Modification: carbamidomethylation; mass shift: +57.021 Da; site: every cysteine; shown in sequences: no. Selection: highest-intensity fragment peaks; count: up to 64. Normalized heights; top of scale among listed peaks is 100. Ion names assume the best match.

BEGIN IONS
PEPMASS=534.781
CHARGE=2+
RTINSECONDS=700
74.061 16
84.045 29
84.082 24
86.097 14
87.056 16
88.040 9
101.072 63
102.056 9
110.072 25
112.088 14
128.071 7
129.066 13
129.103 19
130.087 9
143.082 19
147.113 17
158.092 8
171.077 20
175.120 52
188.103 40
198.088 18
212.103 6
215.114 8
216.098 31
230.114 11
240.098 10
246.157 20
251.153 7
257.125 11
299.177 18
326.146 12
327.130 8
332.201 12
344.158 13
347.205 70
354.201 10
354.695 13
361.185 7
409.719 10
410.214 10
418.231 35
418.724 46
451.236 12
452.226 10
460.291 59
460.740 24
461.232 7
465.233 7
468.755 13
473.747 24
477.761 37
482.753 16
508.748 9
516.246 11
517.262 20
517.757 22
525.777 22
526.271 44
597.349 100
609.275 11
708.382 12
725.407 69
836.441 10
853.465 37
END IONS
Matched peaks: 597.349 y5, 347.205 y3, 725.407 y6, 101.072 Q immonium, 460.291 y4, 175.120 y1, 418.724 y7-NH3^2, 526.271 parent-NH3^2, 188.103 a2, 853.465 y7, 477.761 y8^2, 418.231 y7-H2O^2, 216.098 b2, 84.045 Q-NH3 immonium, 110.072 H immonium, 525.777 parent-H2O^2, 246.157 y2, 299.177 y5^2, 198.088 b2-H2O, 87.056 a1, 74.061 T immonium, 112.088 R-NH3 immonium, 86.097 L/I immonium, 468.755 y8-H2O^2, 344.158 b3, 354.695 y6-NH3^2, 326.146 b3-H2O, 708.382 y6-NH3, 609.275 b5, 230.114 TQ internal, 257.125 QQ internal, 836.441 y7-NH3, 354.201 y6-H2O^2, 327.130 b3-NH3, 158.092 y1-NH3, 251.153 HI internal, 212.103 TQ-H2O internal
Possible sequences:
1. NTQQHITAR, 99%
Modified residues: none; Theoretical neutral mass: 1067.5472 Da; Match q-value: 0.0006; Protein: Cathepsin G (CTSG, P08311); Protein's organism: Homo sapiens; Measured neutral mass: 1067.547 Da; Specificity: one end was not made by the enzyme; Stretches of unproven order: none

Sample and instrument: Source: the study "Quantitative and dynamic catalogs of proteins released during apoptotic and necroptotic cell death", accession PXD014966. Sampled organism(s): Homo sapiens. Urea denaturation and sonication, DTT reduction, iodoacetamide alkylation, LysC/trypsin overnight digestion, C18 StageTip cleanup; label-free LC-MS/MS on Orbitrap instruments. Sample details: time: 7 h; method: label-free. Enzymatic digestion was performed using trypsin. Ion dissociation was performed by HCD.